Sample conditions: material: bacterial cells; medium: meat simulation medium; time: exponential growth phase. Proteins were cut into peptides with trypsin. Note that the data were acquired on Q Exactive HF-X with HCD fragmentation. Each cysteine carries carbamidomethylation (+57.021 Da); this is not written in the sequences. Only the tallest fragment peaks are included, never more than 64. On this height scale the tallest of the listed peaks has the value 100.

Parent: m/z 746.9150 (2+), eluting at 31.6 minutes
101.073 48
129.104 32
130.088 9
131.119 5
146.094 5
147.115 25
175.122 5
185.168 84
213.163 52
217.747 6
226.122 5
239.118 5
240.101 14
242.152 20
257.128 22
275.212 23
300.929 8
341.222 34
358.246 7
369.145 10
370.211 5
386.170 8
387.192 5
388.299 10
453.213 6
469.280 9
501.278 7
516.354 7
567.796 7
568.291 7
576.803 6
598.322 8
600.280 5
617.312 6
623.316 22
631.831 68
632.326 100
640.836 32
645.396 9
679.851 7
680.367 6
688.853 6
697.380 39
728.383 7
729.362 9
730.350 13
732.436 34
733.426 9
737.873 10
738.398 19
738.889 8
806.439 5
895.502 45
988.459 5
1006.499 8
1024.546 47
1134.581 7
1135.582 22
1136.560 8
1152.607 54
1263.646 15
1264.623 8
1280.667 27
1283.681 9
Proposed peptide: VLQQEYSEQLKK - 99%
Mods: none
Molecular formula: C66H109N17O22
Precursor mass error: +14.8 ppm
Explained intensity: 79%
Cleavages seen: 11 of 11
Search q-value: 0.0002
Labelled peaks:
- 101.07: Imm-Q
- 129.10: y1-H2O
- 130.09: y1-NH3
- 147.12: y1
- 185.17: a2
- 213.16: b2
- 242.15: internal-LQ
- 257.13: internal-QQ
- 275.21: y2
- 341.22: b3
- 370.21: internal-LQQ
- 386.17: internal-QQE
- 388.30: y3
- 469.28: b4
- 516.35: y4
- 567.80: y9-H2O 2+
- 568.29: y9-NH3 2+
- 576.80: y9 2+
- 598.32: b5
- 631.83: y10-H2O 2+
- 632.33: y10-NH3 2+
- 640.84: y10 2+
- 645.40: y5
- 697.38: y11 2+
- 732.44: y6
- 738.40: parent-NH3 2+
- 895.50: y7
- 1024.55: y8
- 1135.58: y9-NH3
- 1152.61: y9
- 1263.65: y10-NH3
- 1280.67: y10